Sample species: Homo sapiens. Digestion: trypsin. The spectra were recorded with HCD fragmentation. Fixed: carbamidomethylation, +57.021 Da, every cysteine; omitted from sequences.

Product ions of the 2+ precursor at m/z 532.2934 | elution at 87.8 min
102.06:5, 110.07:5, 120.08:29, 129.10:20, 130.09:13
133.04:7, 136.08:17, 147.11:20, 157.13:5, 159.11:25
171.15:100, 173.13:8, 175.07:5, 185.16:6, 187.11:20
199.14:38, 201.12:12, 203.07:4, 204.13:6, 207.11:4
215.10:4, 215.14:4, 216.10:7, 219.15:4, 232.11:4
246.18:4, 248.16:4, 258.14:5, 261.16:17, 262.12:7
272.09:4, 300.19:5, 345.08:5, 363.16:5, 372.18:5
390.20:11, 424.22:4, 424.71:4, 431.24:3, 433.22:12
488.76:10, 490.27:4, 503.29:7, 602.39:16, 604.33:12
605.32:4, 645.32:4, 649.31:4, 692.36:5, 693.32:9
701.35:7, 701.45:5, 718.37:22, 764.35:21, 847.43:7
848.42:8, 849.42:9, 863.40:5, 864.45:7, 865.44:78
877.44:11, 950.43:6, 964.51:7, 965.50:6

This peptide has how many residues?
It has 10 residues.

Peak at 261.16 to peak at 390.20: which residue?
The interval measures 129.04 and matches glutamine (Q) with deamidation, residue mass 129.04.

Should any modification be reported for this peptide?
Yes, specifically deamidation on Q7.

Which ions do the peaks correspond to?
mz,ion
147.11,y1
204.13,y2
261.16,y3
390.20,y4
503.29,y5
604.33,y6
718.37,y7
865.44,y8
433.22,y8(2+)
964.51,y9
199.14,b2
129.10,y1-H2O
130.09,y1-NH3
187.11,y2-NH3
701.35,y7-NH3
847.43,y8-H2O
848.42,y8-NH3
424.22,y8-H2O(2+)
424.71,y8-NH3(2+)
171.15,a2
215.14,internal TL
216.10,internal NT
262.12,internal FN
363.16,internal FNT
120.08,immonium F

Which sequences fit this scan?
VVFNTLQ(+0.98)GGK
Estimated probability: 99%
Other candidates: none